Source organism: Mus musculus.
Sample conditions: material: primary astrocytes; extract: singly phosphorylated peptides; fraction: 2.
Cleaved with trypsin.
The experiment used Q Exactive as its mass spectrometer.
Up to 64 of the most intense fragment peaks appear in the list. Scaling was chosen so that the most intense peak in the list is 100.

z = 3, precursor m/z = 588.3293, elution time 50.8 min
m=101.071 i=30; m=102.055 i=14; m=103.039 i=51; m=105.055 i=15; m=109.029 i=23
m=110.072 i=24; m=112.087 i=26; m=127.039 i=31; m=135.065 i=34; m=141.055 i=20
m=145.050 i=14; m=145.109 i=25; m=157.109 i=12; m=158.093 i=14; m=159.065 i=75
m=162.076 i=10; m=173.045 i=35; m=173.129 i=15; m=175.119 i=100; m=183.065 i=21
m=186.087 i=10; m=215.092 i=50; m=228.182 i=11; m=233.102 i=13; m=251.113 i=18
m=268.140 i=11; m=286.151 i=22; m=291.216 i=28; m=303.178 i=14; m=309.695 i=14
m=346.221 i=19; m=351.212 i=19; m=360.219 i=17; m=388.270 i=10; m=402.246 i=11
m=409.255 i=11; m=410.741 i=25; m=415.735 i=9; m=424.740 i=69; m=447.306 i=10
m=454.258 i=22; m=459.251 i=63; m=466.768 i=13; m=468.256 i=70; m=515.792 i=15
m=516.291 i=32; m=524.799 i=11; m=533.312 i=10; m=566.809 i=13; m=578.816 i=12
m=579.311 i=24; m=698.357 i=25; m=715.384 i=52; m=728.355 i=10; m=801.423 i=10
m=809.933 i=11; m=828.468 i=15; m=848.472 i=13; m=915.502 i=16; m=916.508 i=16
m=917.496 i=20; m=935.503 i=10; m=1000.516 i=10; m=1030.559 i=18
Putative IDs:
- (+144.10)-NK(+144.10)STESLQANVQR (very high, 99%)
Elemental formula: C67[13C]6H127N23[15N]2O25; Calculated monoisotopic mass: 1761.9577 Da; Backbone bonds with an ion: 9 of 12; Protein's organism: Mus musculus; Order not fixed by the main ion series: N1-S3, Q8-A9
Fragment annotation: 101.071 imm(Q), 102.055 imm(E), 112.087 imm(R-NH3), 145.109 tag ion, 157.109 y1-H2O, 158.093 y1-NH3, 175.119 y1, 186.087 int(AN), 286.151 y2-NH3, 303.178 y2, 309.695 b3 2+, 351.212 b4-H2O 2+, 360.219 b4 2+, 402.246 y3, 415.735 b5-H2O 2+, 424.740 b5 2+, 459.251 b6-H2O 2+, 468.256 b6 2+, 515.792 b7-H2O 2+, 516.291 y4, 524.799 b7 2+, 698.357 y6-NH3, 715.384 y6, 828.468 y7, 848.472 b5, 915.502 y8, 916.508 y8 M+1, 917.496 b6-H2O, 935.503 b6